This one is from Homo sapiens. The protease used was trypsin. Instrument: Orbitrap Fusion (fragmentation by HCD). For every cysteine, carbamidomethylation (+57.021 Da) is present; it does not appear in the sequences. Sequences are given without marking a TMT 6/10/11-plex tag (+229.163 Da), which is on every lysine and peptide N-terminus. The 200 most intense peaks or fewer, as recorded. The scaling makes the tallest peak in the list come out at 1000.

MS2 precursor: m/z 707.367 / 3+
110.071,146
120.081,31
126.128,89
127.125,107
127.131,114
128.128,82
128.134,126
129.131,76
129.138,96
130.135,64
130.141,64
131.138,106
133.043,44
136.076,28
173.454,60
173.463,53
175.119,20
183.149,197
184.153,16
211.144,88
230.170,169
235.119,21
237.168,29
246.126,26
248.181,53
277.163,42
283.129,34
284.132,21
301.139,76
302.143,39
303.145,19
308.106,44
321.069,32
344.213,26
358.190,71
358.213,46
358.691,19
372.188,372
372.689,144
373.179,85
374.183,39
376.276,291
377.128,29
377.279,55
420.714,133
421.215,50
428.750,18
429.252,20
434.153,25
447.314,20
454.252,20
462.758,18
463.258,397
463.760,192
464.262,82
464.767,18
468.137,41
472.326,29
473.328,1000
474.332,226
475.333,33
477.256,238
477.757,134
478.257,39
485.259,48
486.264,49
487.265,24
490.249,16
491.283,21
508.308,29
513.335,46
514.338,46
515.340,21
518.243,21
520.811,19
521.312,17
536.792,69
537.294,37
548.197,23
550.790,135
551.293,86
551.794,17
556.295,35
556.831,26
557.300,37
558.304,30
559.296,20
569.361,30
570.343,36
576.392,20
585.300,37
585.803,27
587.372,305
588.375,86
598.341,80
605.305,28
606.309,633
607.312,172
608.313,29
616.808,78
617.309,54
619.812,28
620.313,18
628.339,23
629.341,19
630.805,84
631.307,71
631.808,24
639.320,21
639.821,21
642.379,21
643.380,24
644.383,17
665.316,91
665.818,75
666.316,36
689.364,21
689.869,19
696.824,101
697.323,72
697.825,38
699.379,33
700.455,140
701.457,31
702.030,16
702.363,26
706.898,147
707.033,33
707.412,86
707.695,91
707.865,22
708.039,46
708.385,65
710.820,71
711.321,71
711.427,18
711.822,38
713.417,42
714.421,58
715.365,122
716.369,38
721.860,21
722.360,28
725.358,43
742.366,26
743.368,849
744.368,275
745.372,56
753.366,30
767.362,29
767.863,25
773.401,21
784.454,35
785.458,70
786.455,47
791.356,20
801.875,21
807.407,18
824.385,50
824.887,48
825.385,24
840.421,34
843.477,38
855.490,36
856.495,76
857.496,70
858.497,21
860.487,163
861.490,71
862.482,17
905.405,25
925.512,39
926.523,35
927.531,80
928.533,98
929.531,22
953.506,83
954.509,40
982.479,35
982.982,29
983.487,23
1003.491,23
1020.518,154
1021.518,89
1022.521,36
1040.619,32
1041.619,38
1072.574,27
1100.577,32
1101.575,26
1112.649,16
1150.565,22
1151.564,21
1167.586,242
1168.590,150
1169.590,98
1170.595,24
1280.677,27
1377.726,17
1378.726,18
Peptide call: NFDHPIFCCLNPK
How sure: firm, 99%
Other possibilities: none close
Calculated mass: 2119.0749 Da; Matched intensity: 67%; Bonds covered: 12 of 12; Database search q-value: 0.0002; From protein: Cilia- and flagella-associated protein 65 (CFAP65, Q6ZU64); Location: 1347-1359; Order taken from the database: none
Labelled peaks:
110.07: imm(H)
120.08: imm(F)
126.13: reporter ion
127.13: reporter ion
127.13: reporter ion
128.13: reporter ion
128.13: reporter ion
129.13: reporter ion
129.14: reporter ion
130.14: reporter ion
130.14: reporter ion
131.14: reporter ion
133.04: imm(C(cam))
183.15: internal PI-CO
184.15: internal PI-CO 13C
211.14: internal PI
230.17: whole tag
235.12: internal HP
237.17: y2^2+
308.11: internal FC
321.07: internal CC
344.21: b1
358.21: internal PIF
372.19: b4^2+
372.69: b4^2+ 13C
376.28: y1
377.28: y1 13C
420.71: b5^2+
421.22: b5^2+ 13C
434.15: internal CCL
468.14: internal FCC
473.33: y2
474.33: y2 13C
475.33: y2 13C2
477.26: b6^2+
477.76: b6^2+ 13C
478.26: b6^2+ 13C2
491.28: b2
518.24: internal PIFC
548.20: internal CCLN
550.79: b7^2+
551.29: b7^2+ 13C
551.79: b7^2+ 13C2
569.36: y3-H2O
570.34: y3-NH3
587.37: y3
588.38: y3 13C
606.31: b3
607.31: b3 13C
608.31: b3 13C2
630.81: b8^2+
631.31: b8^2+ 13C
631.81: b8^2+ 13C2
689.36: y9^2+
689.87: y9^2+ 13C
700.46: y4
701.46: y4 13C
710.82: b9^2+
711.32: b9^2+ 13C
711.82: b9^2+ 13C2
725.36: b4-H2O
743.37: b4
744.37: b4 13C
745.37: b4 13C2
767.36: b10^2+
767.86: b10^2+ 13C
791.36: internal PIFCCL
824.39: b11^2+
824.89: b11^2+ 13C
825.39: b11^2+ 13C2
840.42: b5
860.49: y5
861.49: y5 13C
925.51: a6
926.52: a6 13C
953.51: b6
954.51: b6 13C
1003.49: y6-NH3
1020.52: y6
1021.52: y6 13C
1022.52: y6 13C2
1072.57: a7
1100.58: b7
1101.58: b7 13C
1150.57: y7-NH3
1151.56: y7-NH3 13C
1167.59: y7
1168.59: y7 13C
1169.59: y7 13C2
1170.60: y7 13C3
1280.68: y8
1377.73: y9
1378.73: y9 13C